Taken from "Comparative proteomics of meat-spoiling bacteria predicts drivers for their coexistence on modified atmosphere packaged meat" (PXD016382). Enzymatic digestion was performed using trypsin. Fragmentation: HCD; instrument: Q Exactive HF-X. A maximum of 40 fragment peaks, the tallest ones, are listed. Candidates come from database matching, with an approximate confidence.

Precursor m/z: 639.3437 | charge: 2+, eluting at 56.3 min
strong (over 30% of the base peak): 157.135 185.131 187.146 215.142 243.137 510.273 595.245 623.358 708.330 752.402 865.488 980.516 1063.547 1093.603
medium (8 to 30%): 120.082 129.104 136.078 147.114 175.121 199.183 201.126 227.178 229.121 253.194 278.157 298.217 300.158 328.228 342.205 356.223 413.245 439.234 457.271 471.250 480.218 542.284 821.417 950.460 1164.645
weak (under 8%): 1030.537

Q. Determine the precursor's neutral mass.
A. (m/z − 1.00728) × 2 = 1276.673 Da.

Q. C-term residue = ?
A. Lysine (K)

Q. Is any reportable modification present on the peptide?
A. Yes, it is modified: deamidation on N7.

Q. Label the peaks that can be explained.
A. {"y1": 147.114, "y2": 278.157, "y4": 480.218, "y5": 595.245, "y6": 708.330, "y7": 821.417, "y8": 950.460, "y9": 1063.547, "b2": 215.142, "b3": 328.228, "b4": 457.271, "y1-18": 129.104, "a2": 187.146, "internal-ILN[+0.9840]": 342.205, "internal-LLE": 356.223, "internal-EILN[+0.9840]": 471.250}

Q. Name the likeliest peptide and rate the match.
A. TLLEILN[+0.9840]SDMK
How sure: 0.99

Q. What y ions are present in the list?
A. y1, y2, y4, y5, y6, y7, y8 and y9.

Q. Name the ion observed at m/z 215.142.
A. The annotation at m/z 215.142 is b2, which stands for the first 2 residues (TL), charge 1+.

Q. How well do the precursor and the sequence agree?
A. m/z calculated: 639.3365. Resulting error: +11.3 ppm.

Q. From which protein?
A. GatB/YqeY domain-containing protein (C122C_0576, A0A9Q3SWI0, Leuconostoc gasicomitatum), residues 2 to 12.